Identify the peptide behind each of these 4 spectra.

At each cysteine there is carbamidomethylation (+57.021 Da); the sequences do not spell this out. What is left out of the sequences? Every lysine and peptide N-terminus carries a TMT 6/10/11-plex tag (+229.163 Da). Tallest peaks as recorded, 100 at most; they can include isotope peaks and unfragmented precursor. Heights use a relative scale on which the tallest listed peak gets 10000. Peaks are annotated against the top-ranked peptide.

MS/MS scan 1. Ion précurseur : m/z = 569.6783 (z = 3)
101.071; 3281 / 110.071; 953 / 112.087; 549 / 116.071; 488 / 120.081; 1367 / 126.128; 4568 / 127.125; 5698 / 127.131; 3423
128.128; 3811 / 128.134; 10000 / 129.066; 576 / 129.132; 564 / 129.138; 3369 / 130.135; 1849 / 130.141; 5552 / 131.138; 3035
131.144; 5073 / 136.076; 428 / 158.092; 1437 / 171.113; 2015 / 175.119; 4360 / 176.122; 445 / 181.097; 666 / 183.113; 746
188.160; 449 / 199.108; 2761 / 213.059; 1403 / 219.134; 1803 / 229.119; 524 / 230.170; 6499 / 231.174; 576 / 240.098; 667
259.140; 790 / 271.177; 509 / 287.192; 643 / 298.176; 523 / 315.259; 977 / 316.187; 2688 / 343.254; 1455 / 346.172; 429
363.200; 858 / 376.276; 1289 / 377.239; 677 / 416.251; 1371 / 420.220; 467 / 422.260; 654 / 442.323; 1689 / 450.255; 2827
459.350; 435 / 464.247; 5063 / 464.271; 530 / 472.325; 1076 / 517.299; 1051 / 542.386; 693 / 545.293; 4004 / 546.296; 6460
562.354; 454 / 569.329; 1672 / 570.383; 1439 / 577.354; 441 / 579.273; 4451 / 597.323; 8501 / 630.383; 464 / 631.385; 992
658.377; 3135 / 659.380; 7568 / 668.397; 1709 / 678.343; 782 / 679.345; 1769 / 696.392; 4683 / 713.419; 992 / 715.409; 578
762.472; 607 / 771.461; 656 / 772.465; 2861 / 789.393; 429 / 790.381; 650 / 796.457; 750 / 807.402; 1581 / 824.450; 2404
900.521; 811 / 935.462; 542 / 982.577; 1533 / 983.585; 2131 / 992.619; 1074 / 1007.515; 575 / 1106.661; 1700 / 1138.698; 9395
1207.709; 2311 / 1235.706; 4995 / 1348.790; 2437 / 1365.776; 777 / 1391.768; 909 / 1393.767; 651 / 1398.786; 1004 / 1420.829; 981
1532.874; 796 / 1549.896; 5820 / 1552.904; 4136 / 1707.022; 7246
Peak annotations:
175.12	y1 +R
472.33	y4 +LAL
715.41	y6 +NE
1007.52	y8 +YE
343.25	b1 +L
992.62	b4 +KYE
1106.66	b5 +N
1235.71	b6 +E
1348.79	b7 +L
158.09	y1-NH3
271.18	y2-NH3
315.26	a1
1207.71	a6
1707.02	precursor
112.09	imm(R-NH3)
136.08	imm(Y)
230.17	tag ion
126.13	reporter ion
127.13	reporter ion
127.13	reporter ion
128.13	reporter ion
128.13	reporter ion
129.13	reporter ion
129.14	reporter ion
130.14	reporter ion
130.14	reporter ion
131.14	reporter ion
131.14	reporter ion
176.12	y1 isotope
231.17	tag ion isotope
Interpretation: LKYENELALR
Conf.: 0.90
Calculated mass: 1706.0133 Da
Precursor mass error: -0.1 ppm

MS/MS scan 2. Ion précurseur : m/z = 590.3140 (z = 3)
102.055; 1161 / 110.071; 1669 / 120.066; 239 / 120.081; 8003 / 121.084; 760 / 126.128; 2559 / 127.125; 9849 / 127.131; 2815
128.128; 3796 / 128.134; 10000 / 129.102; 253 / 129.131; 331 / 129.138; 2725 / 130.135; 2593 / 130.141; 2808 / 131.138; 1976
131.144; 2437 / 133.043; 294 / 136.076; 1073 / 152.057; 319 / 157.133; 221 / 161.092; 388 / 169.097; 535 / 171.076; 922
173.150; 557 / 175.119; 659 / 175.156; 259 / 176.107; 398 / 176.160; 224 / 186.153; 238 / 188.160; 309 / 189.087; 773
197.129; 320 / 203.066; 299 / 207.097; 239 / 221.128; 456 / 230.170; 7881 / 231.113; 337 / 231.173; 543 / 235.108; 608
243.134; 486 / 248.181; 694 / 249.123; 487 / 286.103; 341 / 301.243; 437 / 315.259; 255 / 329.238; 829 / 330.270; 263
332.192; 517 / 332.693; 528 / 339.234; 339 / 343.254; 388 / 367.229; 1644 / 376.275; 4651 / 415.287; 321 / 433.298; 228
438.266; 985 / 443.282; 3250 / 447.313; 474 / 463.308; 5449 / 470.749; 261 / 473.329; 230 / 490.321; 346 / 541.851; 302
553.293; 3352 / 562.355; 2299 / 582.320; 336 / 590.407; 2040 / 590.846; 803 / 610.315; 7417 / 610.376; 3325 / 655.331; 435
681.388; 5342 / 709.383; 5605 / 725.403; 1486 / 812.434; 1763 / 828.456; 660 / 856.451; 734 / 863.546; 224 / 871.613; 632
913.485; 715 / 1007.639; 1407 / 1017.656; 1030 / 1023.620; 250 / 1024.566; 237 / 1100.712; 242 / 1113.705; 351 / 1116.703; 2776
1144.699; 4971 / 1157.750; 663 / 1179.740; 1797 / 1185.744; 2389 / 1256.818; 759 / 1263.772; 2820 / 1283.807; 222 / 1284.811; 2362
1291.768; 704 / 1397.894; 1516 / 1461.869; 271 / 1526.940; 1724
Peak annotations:
376.28	y1 +K
463.31	y2 +S
610.38	y3 +F
725.40	y4 +D
812.43	y5 +S
913.49	y6 +T
367.23	b1 +H
438.27	b2 +A
553.29	b3 +D
610.32	b4 +G
709.38	b5 +V
856.45	b6 +F
339.23	a1
582.32	a4
681.39	a5
828.46	a6
161.09	int. TS-CO
171.08	int. TS-H2O
189.09	int. TS
203.07	int. SD
221.13	int. FT-CO
231.11	int. FT-H2O
235.11	int. FS
249.12	int. FT
110.07	imm(H)
120.08	imm(F)
230.17	tag ion
126.13	reporter ion
127.13	reporter ion
127.13	reporter ion
128.13	reporter ion
128.13	reporter ion
129.13	reporter ion
129.14	reporter ion
130.14	reporter ion
130.14	reporter ion
131.14	reporter ion
131.14	reporter ion
121.08	imm(F) isotope
231.17	tag ion isotope
Interpretation: HADGVFTSDFSK
Conf.: 0.99
Calculated mass: 1767.9197 Da
Precursor mass error: +0.2 ppm

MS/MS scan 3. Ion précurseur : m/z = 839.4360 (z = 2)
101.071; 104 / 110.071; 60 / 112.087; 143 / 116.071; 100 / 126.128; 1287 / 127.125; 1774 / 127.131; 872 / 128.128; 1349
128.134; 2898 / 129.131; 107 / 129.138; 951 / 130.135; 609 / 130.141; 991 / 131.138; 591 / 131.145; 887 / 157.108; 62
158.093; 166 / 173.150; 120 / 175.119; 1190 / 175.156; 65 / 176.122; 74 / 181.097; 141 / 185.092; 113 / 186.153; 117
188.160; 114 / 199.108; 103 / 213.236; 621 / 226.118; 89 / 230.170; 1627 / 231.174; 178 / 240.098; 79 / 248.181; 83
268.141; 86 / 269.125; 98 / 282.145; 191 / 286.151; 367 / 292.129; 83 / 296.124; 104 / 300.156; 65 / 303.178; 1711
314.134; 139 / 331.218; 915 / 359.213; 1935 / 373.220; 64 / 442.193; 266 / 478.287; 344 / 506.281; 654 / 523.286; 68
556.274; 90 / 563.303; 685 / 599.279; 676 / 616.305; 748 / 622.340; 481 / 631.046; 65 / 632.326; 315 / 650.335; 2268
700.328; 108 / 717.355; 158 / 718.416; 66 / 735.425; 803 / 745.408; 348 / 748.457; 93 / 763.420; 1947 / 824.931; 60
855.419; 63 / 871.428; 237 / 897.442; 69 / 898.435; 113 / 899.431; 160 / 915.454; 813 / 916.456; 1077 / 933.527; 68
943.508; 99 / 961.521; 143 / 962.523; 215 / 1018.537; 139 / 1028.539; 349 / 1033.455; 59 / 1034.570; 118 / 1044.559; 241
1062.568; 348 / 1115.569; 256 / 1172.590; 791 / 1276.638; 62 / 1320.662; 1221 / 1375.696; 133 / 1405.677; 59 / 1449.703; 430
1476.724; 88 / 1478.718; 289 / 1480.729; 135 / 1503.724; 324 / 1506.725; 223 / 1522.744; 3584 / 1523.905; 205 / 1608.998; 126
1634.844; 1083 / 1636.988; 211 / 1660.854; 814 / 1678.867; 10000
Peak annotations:
175.12	y1 +R
303.18	y2 +Q
616.31	y5 +PSE
717.36	y6 +T
915.45	y8 +PT
1028.54	y9 +L
1115.57	y10 +S
1172.59	y11 +G
359.21	b1 +E
506.28	b2 +F
563.30	b3 +G
650.34	b4 +S
763.42	b5 +L
961.52	b7 +PT
1062.57	b8 +T
1375.70	b11 +PSE
157.11	y1-H2O
158.09	y1-NH3
286.15	y2-NH3
599.28	y5-NH3
700.33	y6-NH3
897.44	y8-H2O
898.44	y8-NH3
632.33	b4-H2O
745.41	b5-H2O
943.51	b7-H2O
1044.56	b8-H2O
331.22	a1
478.29	a2
622.34	a4
735.43	a5
933.53	a7
1034.57	a8
181.10	int. PT-H2O
185.09	int. PS
199.11	int. PT
282.15	int. PTT-H2O
292.13	int. FGS
296.12	int. PSE-H2O
300.16	int. PTT
314.13	int. PSE
442.19	int. PSEQ
101.07	imm(Q)
112.09	imm(R-NH3)
230.17	tag ion
126.13	reporter ion
127.13	reporter ion
127.13	reporter ion
128.13	reporter ion
128.13	reporter ion
129.13	reporter ion
129.14	reporter ion
130.14	reporter ion
130.14	reporter ion
131.14	reporter ion
131.15	reporter ion
176.12	y1 isotope
231.17	tag ion isotope
Interpretation: EFGSLPTTPSEQR
Conf.: 0.99
Calculated mass: 1676.8573 Da
Precursor mass error: +0.1 ppm

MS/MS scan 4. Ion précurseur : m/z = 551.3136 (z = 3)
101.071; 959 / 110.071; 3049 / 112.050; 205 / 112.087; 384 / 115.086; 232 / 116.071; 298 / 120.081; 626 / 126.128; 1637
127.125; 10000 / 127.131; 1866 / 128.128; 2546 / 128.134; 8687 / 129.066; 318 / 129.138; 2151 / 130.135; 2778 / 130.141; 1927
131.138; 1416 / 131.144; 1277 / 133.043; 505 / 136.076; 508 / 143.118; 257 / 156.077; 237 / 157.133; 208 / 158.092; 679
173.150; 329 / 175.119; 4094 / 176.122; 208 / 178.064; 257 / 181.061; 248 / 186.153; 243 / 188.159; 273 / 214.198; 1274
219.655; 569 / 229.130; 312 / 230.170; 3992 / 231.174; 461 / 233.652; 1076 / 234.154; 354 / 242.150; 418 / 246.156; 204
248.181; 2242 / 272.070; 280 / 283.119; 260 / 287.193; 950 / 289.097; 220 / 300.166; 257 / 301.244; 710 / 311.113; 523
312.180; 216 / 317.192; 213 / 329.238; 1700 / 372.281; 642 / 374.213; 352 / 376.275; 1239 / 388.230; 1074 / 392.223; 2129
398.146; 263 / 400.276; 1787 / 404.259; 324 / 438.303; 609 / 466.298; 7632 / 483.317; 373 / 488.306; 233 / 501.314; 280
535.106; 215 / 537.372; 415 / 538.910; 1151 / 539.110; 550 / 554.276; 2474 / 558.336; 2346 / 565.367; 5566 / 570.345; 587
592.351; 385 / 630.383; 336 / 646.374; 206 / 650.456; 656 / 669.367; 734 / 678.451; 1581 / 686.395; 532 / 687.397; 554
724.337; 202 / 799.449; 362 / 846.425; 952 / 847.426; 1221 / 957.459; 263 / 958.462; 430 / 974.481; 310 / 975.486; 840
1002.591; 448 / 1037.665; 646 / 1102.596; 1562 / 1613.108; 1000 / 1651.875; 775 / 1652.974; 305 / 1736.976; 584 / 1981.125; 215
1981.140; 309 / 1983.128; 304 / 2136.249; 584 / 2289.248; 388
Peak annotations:
175.12	y1 +R
246.16	y2 +A
317.19	y3 +A
388.23	y4 +A
501.31	y5 +L
558.34	y6 +G
686.40	y7 +Q
846.43	y8 +C
974.48	y9 +Q
329.24	b1 +V
466.30	b2 +H
233.65	b2++
565.37	b3 +V
678.45	b4 +I
158.09	y1-NH3
229.13	y2-NH3
300.17	y3-NH3
669.37	y7-NH3
957.46	y9-NH3
301.24	a1
438.30	a2
537.37	a3
650.46	a4
242.15	int. IQ
289.10	int. QC
101.07	imm(Q)
110.07	imm(H)
112.09	imm(R-NH3)
133.04	imm(C(cam))
230.17	tag ion
126.13	reporter ion
127.13	reporter ion
127.13	reporter ion
128.13	reporter ion
128.13	reporter ion
129.14	reporter ion
130.14	reporter ion
130.14	reporter ion
131.14	reporter ion
131.14	reporter ion
176.12	y1 isotope
231.17	tag ion isotope
234.15	b2++ isotope
Interpretation: VHVIQCQGLAAAR
Conf.: 0.99
Calculated mass: 1650.9191 Da
Precursor mass error: -0.1 ppm

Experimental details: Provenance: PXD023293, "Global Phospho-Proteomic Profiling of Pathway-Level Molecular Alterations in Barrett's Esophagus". The sample was prepared from Homo sapiens. Cleaved with trypsin. Data acquired on Q Exactive HF-X. Fragments with a clear isotope pattern were recalculated as singly charged ions.